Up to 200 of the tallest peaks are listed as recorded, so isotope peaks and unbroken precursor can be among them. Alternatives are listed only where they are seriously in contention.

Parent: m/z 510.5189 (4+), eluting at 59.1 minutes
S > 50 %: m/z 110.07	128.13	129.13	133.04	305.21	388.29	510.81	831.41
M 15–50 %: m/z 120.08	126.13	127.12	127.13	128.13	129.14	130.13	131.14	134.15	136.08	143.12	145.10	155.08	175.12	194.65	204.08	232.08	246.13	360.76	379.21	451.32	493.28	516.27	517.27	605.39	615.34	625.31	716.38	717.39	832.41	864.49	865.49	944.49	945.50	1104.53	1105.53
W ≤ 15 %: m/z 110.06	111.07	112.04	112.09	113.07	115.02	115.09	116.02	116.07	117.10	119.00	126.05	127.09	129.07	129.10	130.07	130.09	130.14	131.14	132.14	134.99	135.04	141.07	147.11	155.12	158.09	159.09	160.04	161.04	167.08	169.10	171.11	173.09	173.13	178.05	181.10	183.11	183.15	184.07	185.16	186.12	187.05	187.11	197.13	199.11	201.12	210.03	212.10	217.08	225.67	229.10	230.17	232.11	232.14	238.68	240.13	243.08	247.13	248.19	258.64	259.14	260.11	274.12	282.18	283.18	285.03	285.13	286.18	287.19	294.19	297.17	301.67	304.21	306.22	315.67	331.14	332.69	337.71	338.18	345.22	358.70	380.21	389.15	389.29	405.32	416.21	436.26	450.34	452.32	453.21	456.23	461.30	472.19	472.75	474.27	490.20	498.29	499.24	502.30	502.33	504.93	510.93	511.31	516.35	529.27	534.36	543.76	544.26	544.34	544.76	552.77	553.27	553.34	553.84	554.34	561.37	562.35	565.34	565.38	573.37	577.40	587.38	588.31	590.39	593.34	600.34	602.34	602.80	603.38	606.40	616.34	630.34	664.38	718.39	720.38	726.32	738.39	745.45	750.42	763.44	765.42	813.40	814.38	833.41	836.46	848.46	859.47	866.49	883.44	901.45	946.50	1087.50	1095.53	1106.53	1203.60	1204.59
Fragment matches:
ion	m/z
y1 +R	175.12
y2 +G	232.14
y3 +F	379.21
y4 +H	516.27
y4++	258.64
y5 +V	615.34
y6 +T	716.38
y6++	358.70
y7 +D	831.41
y7++	416.21
y8 +L	944.49
y8++	472.75
y9 +C(+57.02)	1104.53
y9++	552.77
y10 +V	1203.60
b2 +AT	173.09
b3 +K(+304.21)	605.39
b4 +C(+57.02)	765.42
b5 +A	836.46
y1-NH3	158.09
y4-NH3	499.24
y7-H2O	813.40
y7-NH3	814.38
y9-NH3	1087.50
y9-H2O++	543.76
y9-NH3++	544.26
b2-H2O	155.08
b3-H2O	587.38
b3-H2O++	294.19
a2	145.10
a3	577.40
int. AV-CO	143.12
int. AV	171.11
int. TV-CO	173.13
int. TV-H2O	183.11
int. TV	201.12
int. C(+57.02)A-CO	204.08
int. DT	217.08
int. C(+57.02)A	232.08
int. VC(+57.02)-CO	232.11
int. C(+57.02)L-CO	246.13
int. VC(+57.02)	260.11
int. C(+57.02)L	274.12
int. HF	285.13
int. C(+57.02)AV	331.14
int. TVH	338.18
int. C(+57.02)LD	389.15
int. DTVH	453.21
int. C(+57.02)LDT	490.20
int. TK(+304.21)-H2O	516.35
int. TK(+304.21)	534.36
int. K(+304.21)C(+57.02)-CO	565.34
int. K(+304.21)C(+57.02)	593.34
int. K(+304.21)C(+57.02)A	664.38
int. K(+304.21)C(+57.02)AV	763.44
immonium H	110.07
immonium R-NH3	112.09
immonium F	120.08
immonium C(cam)	133.04
tag ion	305.21
reporter	126.13
reporter	127.12
reporter	127.13
reporter	128.13
reporter	128.13
reporter	129.13
reporter	129.14
reporter	130.13
reporter	130.14
reporter	131.14
reporter	131.14
reporter	132.14
reporter	134.15
immonium H M+1	111.07
int. C(+57.02)L-CO M+1	247.13
y4++ M+1	259.14
tag ion M+1	306.22
y3 M+1	380.21
y4 M+1	517.27
y9-NH3++ M+1	544.76
y9++ M+1	553.27
b3 M+1	606.40
y5 M+1	616.34
y6 M+1	717.39
y6 M+2	718.39
y7 M+1	832.41
y7 M+2	833.41
y8 M+1	945.50
y8 M+2	946.50
y9 M+1	1105.53
y9 M+2	1106.53
y10 M+1	1204.59
Best hit: ATK(+304.21)C(+57.02)AVC(+57.02)LDTVHFGR
Certainty: 99%
Formula: C81[13C]7H144N24[15N]2O25S2
Share of listed intensity explained: 66%
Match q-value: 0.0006
From protein: Citron Rho-interacting kinase (Cit, P49025)
Location: 1399-1413
Taxon: Mus musculus
Neutral mass: 2038.046 Da
Stretches of unproven order: A1-T2

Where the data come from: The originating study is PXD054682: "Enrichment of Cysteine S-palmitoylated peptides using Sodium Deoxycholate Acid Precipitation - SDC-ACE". The study covers Acyrthosiphon pisum and Mus musculus. Experimental condition: material: tissue membrane protein fraction (pooled TMT mix of six tissues); tmt channels: kidney, heart, brain, liver, brown adipose tissue, white adipose tissue (2 replicates each), tissue mixture; extract: SDC-ACE enriched de-palmitoylated peptides; method: TMTpro labelling, high pH RP fractionation, Orbitrap Exploris 480, HCD; fraction: high pH fraction 04. Proteolysis was carried out with trypsin. How were the ions fragmented? By HCD.